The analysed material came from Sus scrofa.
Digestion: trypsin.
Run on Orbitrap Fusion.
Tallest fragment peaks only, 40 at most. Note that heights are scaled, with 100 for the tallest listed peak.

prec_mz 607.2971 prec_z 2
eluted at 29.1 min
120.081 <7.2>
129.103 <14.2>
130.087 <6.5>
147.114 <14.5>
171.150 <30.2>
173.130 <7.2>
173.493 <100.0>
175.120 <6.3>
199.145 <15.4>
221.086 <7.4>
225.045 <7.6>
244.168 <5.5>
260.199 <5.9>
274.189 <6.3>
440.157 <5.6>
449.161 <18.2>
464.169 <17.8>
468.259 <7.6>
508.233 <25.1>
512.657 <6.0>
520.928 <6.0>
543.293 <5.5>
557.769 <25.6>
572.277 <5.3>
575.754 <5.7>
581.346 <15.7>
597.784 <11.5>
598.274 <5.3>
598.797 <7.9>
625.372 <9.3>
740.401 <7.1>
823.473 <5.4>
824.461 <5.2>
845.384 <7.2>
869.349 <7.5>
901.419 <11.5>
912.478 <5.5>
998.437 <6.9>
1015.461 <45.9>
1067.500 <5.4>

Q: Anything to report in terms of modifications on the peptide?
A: Yes. Modification(s): carboxymethylation on C4.

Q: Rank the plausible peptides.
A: {"VVNC[+58.0055]DHDLLK": 0.99}

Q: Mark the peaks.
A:
1015.461 y8
171.150 a2
557.769 y9++
508.233 y8++
199.145 b2
147.114 y1
129.103 y1-H2O
901.419 y7
625.372 y5
740.401 y6
998.437 y8-NH3
130.087 y1-NH3
260.199 y2
1067.500 b9